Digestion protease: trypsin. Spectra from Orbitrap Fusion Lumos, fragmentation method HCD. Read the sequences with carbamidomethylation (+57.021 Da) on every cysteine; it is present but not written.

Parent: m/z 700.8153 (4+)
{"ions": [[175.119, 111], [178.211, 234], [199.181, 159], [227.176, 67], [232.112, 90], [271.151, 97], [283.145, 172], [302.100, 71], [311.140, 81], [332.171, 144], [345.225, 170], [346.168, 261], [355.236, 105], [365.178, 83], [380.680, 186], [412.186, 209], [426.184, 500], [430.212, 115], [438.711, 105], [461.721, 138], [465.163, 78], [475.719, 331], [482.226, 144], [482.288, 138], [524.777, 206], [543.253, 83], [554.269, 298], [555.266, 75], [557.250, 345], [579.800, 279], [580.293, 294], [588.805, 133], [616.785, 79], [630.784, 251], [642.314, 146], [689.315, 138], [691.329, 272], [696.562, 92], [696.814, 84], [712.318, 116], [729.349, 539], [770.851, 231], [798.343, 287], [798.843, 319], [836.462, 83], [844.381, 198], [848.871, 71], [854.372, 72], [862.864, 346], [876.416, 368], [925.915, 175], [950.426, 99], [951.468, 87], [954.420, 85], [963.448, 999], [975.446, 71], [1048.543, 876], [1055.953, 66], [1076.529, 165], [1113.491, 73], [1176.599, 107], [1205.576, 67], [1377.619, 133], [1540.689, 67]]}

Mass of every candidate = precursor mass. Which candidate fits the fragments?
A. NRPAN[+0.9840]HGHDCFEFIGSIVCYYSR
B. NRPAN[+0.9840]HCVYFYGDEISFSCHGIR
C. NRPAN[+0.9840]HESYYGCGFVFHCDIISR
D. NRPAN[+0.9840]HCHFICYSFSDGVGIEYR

Option B: NRPAN[+0.9840]HCVYFYGDEISFSCHGIR.

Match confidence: 90%
Could also be: N[+0.9840]RPANHCVYFYGDEISFSCHGIR (prob. 5%)
Explained peaks (best match):
* 175.119 = y1
* 345.225 = y3
* 482.288 = y4
* 642.314 = y5
* 729.349 = y6
* 365.178 = y6^2
* 876.416 = y7
* 438.711 = y7^2
* 963.448 = y8
* 482.226 = y8^2
* 1076.529 = y9
* 1205.576 = y10
* 1377.619 = y12
* 689.315 = y12^2
* 1540.689 = y13
* 770.851 = y13^2
* 844.381 = y14^2
* 925.915 = y15^2
* 975.446 = y16^2
* 271.151 = b2
* 554.269 = b5
* 691.329 = b6
* 346.168 = b6^2
* 426.184 = b7^2
* 950.426 = b8
* 475.719 = b8^2
* 1113.491 = b9
* 557.250 = b9^2
* 630.784 = b10^2
* 712.318 = b11^2
* 798.343 = b13^2
* 862.864 = b14^2
* 696.562 = precursor-17^4
* 283.145 = internal YF-28
* 302.100 = internal GDE
* 311.140 = internal YF
* 465.163 = internal YGDE
* 696.814 = precursor-17^4 iso1
* 798.843 = b13^2 iso1